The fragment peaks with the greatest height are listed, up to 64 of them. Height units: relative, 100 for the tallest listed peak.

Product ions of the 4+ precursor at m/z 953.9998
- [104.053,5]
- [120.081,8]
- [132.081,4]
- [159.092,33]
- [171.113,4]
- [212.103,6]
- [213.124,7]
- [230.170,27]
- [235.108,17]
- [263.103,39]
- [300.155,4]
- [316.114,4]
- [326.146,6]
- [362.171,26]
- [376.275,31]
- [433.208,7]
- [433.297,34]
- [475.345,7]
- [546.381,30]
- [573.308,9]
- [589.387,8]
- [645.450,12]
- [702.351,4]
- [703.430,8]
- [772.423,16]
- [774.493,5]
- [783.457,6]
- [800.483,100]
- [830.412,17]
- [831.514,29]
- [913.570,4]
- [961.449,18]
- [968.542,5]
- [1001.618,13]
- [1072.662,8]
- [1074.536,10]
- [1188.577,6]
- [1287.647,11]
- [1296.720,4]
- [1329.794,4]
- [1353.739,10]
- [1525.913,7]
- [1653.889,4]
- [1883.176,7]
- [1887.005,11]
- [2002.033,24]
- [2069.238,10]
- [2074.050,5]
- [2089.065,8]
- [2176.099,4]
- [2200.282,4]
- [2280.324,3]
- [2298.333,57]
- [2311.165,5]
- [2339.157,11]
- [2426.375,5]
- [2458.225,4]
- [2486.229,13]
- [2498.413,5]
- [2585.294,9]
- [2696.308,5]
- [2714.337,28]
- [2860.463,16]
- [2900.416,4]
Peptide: (+229.16)-EVDEQMLNVQNK(+229.16)N(+0.98)SSYFVEWIPNNVK(+229.16)
How sure: 80%
Next best: (+229.16)-EVDEQMLNVQN(+0.98)K(+229.16)NSSYFVEWIPNNVK(+229.16) - 15%
Measured neutral mass: 3811.970 Da
Identified fragments, assuming the first:
- [104.053,5] imm M
- [120.081,8] imm F
- [132.081,4] ?
- [159.092,33] imm W
- [171.113,4] ?
- [212.103,6] int PN
- [213.124,7] ?
- [230.170,27] cleaved tag
- [235.108,17] ?
- [263.103,39] ?
- [300.155,4] ?
- [316.114,4] ?
- [326.146,6] int PNN
- [362.171,26] ?
- [376.275,31] y_1
- [433.208,7] ?
- [433.297,34] ?
- [475.345,7] y_2
- [546.381,30] ?
- [573.308,9] b_3
- [589.387,8] y_3
- [645.450,12] ?
- [702.351,4] b_4
- [703.430,8] y_4
- [772.423,16] ?
- [774.493,5] ?
- [783.457,6] y_5-NH3
- [800.483,100] y_5
- [830.412,17] b_5
- [831.514,29] ?
- [913.570,4] y_6
- [961.449,18] b_6
- [968.542,5] ?
- [1001.618,13] ?
- [1072.662,8] ?
- [1074.536,10] b_7
- [1188.577,6] b_8
- [1287.647,11] b_9
- [1296.720,4] ?
- [1329.794,4] ?
- [1353.739,10] ?
- [1525.913,7] ?
- [1653.889,4] ?
- [1883.176,7] ?
- [1887.005,11] b_12
- [2002.033,24] b_13
- [2069.238,10] ?
- [2074.050,5] ?
- [2089.065,8] b_14
- [2176.099,4] b_15
- [2200.282,4] ?
- [2280.324,3] ?
- [2298.333,57] ?
- [2311.165,5] a_16
- [2339.157,11] b_16
- [2426.375,5] ?
- [2458.225,4] a_17
- [2486.229,13] b_17
- [2498.413,5] ?
- [2585.294,9] b_18
- [2696.308,5] b_19-H2O
- [2714.337,28] b_19
- [2860.463,16] ?
- [2900.416,4] b_20

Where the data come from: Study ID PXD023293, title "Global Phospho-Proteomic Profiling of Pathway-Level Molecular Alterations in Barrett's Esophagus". The sample was sourced from Homo sapiens. The sample: material: esophageal biopsy; multiplexed: Barrett's esophagus, paired adjacent normal and non-Barrett's control biopsies. Proteolysis was carried out with trypsin. Measurements were performed with Q Exactive HF-X as the instrument. Fragments with a clear isotope pattern were recalculated as singly charged ions.